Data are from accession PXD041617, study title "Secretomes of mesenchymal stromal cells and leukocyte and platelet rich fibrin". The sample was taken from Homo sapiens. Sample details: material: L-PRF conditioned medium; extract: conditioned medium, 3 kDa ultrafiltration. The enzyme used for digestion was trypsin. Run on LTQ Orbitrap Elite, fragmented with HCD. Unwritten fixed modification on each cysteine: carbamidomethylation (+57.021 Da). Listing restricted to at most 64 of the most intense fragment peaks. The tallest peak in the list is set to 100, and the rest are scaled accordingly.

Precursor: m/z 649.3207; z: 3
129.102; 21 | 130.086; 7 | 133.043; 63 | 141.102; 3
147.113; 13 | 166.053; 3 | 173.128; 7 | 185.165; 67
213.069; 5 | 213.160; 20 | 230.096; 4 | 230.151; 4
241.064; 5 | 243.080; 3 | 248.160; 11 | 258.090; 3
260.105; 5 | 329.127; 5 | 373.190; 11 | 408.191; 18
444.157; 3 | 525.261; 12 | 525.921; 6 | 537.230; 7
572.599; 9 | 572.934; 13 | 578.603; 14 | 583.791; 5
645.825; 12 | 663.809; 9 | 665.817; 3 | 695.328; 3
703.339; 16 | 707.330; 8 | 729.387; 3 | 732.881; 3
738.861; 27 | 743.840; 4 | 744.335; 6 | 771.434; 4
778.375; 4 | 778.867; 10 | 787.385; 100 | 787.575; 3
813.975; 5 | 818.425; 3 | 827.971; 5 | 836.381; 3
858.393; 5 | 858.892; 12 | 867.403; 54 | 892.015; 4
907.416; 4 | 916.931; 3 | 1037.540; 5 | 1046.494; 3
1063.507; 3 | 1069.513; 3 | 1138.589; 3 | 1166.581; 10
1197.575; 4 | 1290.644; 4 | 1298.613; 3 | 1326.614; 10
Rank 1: LVCPADNLRAEGLECTK
Estimated confidence: confident
Other possibilities: none in contention
Elemental formula: C80H136N24O28S2
Calculated mass: 1944.9397 Da
Precursor mass error: +0.3 ppm
Intensity explained: 79%
Species: Homo sapiens
Observed mass: 1944.940 Da
Fragment matches: 129.102 is y1-H2O; 130.086 is y1-NH3; 133.043 is Imm-C(cam); 147.113 is y1; 185.165 is a2; 213.160 is b2; 230.096 is internal CP-CO; 230.151 is y2-H2O; 248.160 is y2; 258.090 is internal CP; 260.105 is internal VC; 329.127 is internal CPA; 373.190 is b3; 408.191 is y3; 444.157 is internal CPAD; 525.261 is y14+++; 537.230 is y4; 578.603 is y15+++; 645.825 is y11++; 703.339 is y12++; 707.330 is y6; 738.861 is y13++; 778.375 is y14-H2O++; 778.867 is y14-NH3++; 787.385 is y14++; 836.381 is y7; 858.393 is y15-H2O++; 858.892 is y15-NH3++; 867.403 is y15++; 907.416 is y8; 916.931 is y16++; 1046.494 is y9-NH3; 1063.507 is y9; 1290.644 is y11